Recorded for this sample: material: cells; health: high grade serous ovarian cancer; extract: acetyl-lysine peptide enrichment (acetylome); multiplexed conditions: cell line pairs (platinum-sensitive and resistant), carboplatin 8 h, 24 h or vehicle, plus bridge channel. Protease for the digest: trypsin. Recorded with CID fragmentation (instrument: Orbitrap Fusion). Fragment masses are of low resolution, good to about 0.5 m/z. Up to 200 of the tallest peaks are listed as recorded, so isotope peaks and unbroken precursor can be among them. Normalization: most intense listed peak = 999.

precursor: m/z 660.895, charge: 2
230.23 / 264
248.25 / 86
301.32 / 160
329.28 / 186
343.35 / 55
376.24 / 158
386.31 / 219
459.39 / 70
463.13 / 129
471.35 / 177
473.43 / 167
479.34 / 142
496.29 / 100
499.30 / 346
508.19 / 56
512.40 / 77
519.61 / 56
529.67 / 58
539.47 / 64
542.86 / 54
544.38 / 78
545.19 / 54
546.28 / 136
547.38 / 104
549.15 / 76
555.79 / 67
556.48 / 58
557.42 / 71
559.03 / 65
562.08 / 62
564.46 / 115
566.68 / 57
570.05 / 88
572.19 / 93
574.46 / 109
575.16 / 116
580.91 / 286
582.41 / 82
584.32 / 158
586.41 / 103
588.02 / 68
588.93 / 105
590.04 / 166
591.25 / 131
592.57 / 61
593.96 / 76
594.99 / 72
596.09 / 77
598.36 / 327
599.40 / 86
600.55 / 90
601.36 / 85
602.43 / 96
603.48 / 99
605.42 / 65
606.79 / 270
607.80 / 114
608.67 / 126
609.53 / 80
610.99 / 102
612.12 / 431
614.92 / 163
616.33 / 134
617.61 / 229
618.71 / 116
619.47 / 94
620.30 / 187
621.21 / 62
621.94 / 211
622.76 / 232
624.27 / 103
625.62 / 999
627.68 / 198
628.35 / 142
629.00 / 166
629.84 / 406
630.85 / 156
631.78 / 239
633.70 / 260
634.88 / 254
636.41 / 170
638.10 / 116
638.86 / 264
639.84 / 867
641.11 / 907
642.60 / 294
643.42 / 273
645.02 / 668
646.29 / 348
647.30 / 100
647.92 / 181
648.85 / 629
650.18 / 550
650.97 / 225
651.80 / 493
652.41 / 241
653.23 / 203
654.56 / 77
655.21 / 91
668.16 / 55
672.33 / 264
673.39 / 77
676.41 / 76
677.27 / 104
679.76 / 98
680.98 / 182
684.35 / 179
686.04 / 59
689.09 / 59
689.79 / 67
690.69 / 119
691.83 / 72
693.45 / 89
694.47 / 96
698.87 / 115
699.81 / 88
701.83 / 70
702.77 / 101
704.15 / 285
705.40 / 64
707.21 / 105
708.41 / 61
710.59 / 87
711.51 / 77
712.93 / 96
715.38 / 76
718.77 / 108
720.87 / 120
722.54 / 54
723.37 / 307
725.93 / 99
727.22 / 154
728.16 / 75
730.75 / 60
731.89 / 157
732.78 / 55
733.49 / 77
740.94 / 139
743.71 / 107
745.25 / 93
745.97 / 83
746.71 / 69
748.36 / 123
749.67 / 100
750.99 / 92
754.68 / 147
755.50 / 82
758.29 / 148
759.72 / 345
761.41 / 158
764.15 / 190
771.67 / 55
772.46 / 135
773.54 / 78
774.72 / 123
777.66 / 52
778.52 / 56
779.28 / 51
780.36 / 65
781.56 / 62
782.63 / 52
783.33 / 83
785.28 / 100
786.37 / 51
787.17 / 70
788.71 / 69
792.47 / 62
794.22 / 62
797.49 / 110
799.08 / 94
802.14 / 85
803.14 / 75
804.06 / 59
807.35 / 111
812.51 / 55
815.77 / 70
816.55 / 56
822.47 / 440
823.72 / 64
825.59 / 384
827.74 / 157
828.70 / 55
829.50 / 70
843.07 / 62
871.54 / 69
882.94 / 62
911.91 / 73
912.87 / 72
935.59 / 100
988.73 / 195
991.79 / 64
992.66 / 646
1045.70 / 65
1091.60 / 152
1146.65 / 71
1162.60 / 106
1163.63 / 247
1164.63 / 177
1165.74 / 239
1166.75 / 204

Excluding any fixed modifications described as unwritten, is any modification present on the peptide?
Yes. Modification entry: a TMT 6/10/11-plex tag on the N-terminus and acetylation on K6.

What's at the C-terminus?
R, arginine.

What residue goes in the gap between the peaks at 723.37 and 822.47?
The match is valine (V): gap 99.10, residue mass 99.07.

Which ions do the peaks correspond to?
ion	m/z
y4	496.29
y6	723.37
y7	822.47
y8	935.59
y9	992.66
b1	329.28
b2	386.31
b3	499.30
b4	598.36
b6	825.59
b8	1045.70
b9	1146.65
y6-H2O	705.40
a1	301.32
a3	471.35
parent-H2O++	651.80
b4 isotope	599.40

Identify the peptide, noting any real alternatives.
(tmt)-VGIVGK(ac)YGTR (prob. 98%)

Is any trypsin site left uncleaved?
Zero missed sites.

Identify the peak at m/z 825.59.
At m/z 825.59: b6, corresponding to the first 6 residues (VGIVGK), charge 1+.